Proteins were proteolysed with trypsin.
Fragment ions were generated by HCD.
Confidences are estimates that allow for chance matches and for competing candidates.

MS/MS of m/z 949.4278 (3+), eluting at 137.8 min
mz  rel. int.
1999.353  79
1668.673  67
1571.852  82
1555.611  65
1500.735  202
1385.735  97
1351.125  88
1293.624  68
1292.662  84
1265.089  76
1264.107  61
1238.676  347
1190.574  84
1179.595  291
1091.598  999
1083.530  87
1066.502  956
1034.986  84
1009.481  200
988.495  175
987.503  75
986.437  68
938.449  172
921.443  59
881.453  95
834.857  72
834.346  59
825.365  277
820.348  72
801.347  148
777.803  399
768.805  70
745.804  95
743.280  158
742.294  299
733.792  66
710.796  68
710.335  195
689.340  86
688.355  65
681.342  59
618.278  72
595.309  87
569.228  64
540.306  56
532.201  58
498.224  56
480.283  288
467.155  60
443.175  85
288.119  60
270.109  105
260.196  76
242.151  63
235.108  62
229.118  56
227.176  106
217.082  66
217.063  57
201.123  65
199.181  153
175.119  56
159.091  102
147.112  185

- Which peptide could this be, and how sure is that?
  M[+15.9949]N[+0.9840]GFSEEEERAADALIGAIDDDGYIK, 0.95

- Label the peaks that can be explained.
  147.11 y1, 199.18 internal LI-CO, 201.12 internal ID-CO, 217.08 internal SE, 227.18 internal LI, 229.12 internal ID, 235.11 internal FS, 242.15 internal IGA, 260.20 y2, 467.16 b4, 480.28 y4, 595.31 y5, 710.34 y6, 742.29 b13++, 768.81 b14-H2O++, 777.80 b14++, 825.37 y7, 834.35 b15++, 938.45 y8, 1009.48 y9, 1066.50 y10, 1179.60 y11, 1190.57 y22++, 1264.11 y23++, 1292.66 y12